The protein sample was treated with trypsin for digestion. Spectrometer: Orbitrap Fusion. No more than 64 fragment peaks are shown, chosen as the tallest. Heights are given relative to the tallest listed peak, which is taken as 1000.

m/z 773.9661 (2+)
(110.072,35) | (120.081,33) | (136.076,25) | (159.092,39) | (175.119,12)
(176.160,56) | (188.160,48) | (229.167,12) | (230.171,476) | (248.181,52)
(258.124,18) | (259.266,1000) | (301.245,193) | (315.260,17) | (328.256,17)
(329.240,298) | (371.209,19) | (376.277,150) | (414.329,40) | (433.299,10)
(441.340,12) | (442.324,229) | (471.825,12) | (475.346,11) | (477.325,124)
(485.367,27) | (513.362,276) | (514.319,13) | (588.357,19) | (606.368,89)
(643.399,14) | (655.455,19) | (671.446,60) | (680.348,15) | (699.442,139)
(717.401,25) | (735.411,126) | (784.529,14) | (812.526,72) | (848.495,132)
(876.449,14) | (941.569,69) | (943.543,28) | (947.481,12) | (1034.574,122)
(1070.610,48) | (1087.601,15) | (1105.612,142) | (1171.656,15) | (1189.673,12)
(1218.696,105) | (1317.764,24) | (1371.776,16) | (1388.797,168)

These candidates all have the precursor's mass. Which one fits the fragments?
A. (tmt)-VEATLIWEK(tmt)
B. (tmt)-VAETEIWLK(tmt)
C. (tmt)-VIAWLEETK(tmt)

Answer C: (tmt)-VIAWLEETK(tmt).

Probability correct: 99%
Fragment assignments: 159.092 (Imm-W) | 230.171 (whole tag) | 258.124 (AW internal) | 301.245 (a1) | 329.240 (b1) | 371.209 (IAW internal) | 376.277 (y1) | 414.329 (a2) | 442.324 (b2) | 477.325 (y2) | 485.367 (a3) | 513.362 (b3) | 588.357 (y3-H2O) | 606.368 (y3) | 671.446 (a4) | 699.442 (b4) | 717.401 (y4-H2O) | 735.411 (y4) | 784.529 (a5) | 812.526 (b5) | 848.495 (y5) | 941.569 (b6) | 1034.574 (y6) | 1070.610 (b7) | 1087.601 (y7-H2O) | 1105.612 (y7) | 1171.656 (b8) | 1218.696 (y8)